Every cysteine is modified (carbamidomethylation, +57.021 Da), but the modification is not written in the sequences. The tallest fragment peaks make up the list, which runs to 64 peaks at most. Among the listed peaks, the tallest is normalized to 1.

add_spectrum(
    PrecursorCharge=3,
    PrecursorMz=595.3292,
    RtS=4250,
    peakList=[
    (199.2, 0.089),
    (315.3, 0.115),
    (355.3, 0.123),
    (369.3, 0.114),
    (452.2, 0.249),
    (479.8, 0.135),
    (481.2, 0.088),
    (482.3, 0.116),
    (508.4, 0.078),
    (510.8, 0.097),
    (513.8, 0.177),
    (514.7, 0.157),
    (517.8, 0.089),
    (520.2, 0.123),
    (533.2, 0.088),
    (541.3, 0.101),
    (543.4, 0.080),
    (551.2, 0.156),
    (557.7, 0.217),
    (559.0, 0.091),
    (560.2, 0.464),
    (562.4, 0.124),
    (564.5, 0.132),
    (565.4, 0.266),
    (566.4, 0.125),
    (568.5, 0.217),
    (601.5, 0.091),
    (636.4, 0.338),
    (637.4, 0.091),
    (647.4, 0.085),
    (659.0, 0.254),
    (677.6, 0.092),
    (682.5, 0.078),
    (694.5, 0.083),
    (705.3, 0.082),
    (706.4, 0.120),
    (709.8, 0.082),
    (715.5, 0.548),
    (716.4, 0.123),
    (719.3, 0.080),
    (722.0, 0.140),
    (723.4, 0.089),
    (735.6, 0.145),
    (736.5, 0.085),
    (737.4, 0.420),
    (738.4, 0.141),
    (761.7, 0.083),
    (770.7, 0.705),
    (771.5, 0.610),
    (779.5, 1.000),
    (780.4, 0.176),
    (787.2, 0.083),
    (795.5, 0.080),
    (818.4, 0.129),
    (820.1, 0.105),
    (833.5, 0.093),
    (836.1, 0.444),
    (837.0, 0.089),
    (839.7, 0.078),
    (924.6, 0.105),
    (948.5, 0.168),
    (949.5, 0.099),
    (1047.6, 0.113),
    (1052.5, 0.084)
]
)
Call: ILQINK[Label:13C(6)15N(2)]DDVTALHCK[Label:13C(6)15N(2)]
How sure: 0.99
Next best: none found
Mods: a heavy SILAC label on K6 and a heavy SILAC label on K15 | Error: +1.4 ppm | Bonds covered: 10 of 14 | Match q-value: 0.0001 | Order taken from the database: N5-D7, A11-L12, C14-K15
Fragment assignments: y3 = 452.2; y5 = 636.4; y6 = 737.4; y6++ = 369.3; y11++ = 659.0; y12++ = 715.5; y13++ = 779.5; y14++ = 836.1; b3 = 355.3; b7 = 833.5; b8 = 948.5; b9 = 1047.6; b13++ = 735.6; a2 = 199.2; y4 or b5-NH3 = 565.4; y5 iso1 = 637.4; y6 iso1 = 738.4; b8 iso1 = 949.5

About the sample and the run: Sample from Homo sapiens. Sample details: strain: RPE-1; material: cell lysate; extract: GFP nanotrap immunoprecipitation; silac channels: GFP (light), GFP-SNX3 (medium), GFP-SNX12 (heavy). Peptides were produced with trypsin as the protease. The peptide ions were fragmented by CID; the mass spectrometer was LTQ Orbitrap Velos. Fragment m/z values are accurate only to about 0.5.